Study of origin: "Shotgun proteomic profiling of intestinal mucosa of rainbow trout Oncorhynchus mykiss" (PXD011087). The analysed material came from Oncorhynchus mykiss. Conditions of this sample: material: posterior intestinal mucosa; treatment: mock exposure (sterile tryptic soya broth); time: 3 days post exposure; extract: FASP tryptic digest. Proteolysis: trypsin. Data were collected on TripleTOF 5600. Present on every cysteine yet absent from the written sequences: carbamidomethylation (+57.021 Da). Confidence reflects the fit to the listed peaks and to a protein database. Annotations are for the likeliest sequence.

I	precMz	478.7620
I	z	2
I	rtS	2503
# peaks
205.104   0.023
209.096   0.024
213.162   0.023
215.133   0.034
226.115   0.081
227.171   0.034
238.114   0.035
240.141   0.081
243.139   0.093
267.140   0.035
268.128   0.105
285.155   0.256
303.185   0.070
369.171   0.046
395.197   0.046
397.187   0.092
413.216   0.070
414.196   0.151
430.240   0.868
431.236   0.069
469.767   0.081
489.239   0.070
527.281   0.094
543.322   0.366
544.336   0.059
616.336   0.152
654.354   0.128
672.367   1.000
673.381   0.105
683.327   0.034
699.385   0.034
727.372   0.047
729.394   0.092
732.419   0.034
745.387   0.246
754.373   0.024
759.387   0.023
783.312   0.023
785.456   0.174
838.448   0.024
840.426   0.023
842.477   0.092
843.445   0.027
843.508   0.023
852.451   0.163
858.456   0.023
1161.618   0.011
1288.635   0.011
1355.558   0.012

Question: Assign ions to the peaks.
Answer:
- y4+, 430.24
- y5+, 543.32
- y6+, 672.37
- y7+, 785.46
- y8+, 842.48
- b3+, 285.16
- b4+, 414.20
- b5+, 527.28
- y4-NH3+, 413.22
- y6-H2O+, 654.35
- b3-H2O+, 267.14
- b3-NH3+, 268.13

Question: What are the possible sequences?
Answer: NGLEIPGTR
Match probability: 0.99

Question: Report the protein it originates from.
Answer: Nidogen 1 (nid1a, A0A8C7NN62), residues 866 to 874.

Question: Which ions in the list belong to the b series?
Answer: b3, b4 and b5.

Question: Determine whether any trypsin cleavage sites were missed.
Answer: The peptide contains none.

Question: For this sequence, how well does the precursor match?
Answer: Compared with the calculated m/z (478.7616), the error amounts to +0.8 ppm.